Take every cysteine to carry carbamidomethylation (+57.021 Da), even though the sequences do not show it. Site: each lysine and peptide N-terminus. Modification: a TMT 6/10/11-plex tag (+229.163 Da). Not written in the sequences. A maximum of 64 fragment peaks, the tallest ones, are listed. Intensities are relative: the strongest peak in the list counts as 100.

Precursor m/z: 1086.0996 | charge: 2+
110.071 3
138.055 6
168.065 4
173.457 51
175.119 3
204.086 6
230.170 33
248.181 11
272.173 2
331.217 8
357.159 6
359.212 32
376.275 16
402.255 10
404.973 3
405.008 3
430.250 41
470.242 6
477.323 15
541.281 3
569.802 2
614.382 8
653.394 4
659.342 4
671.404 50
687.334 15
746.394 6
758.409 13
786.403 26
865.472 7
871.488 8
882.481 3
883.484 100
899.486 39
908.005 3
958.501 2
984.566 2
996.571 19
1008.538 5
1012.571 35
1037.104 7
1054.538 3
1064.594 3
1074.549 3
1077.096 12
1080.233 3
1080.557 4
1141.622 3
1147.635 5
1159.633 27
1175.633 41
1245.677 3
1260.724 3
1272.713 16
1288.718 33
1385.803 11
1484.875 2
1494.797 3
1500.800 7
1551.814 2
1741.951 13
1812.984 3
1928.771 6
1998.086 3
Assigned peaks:
- 110.07: imm H
- 230.17: intact tag
- 331.22: a1
- 357.16: int(PCV)
- 359.21: b1
- 376.28: y1
- 402.26: a2
- 430.25: b2
- 470.24: int(PCVL)
- 477.32: y2
- 614.38: y3
- 653.39: y4-H2O
- 659.34: a4
- 671.40: y4
- 687.33: b4
- 746.39: int(PCVLIY)
- 758.41: a5
- 786.40: b5
- 865.47: y6-H2O
- 871.49: y13++
- 883.48: y6
- 899.49: b6
- 996.57: y7
- 1012.57: b7
- 1077.10: p-H2O++
- 1141.62: y8-H2O
- 1147.64: a8
- 1159.63: y8
- 1175.63: b8
- 1260.72: a9
- 1272.71: y9
- 1288.72: b9
- 1385.80: y10
- 1484.88: y11
- 1500.80: b11
- 1741.95: y13
- 1812.98: y14
ID: EAPCVLIYIPDGHTK [confident, 99%]
Formula: C93[13C]8H161N21[15N]2O27S; Calculated monoisotopic mass: 2170.1862 Da; Precursor mass error: -0.7 ppm; Explained intensity: 82%

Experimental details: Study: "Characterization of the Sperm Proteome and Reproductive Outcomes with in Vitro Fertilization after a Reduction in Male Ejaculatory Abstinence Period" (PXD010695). Taxonomy: Homo sapiens. Sample conditions: material: sperm from semen; clinical group: normal. Digestion of the proteins employed trypsin. MS2 spectra: HCD, acquired on Orbitrap Fusion.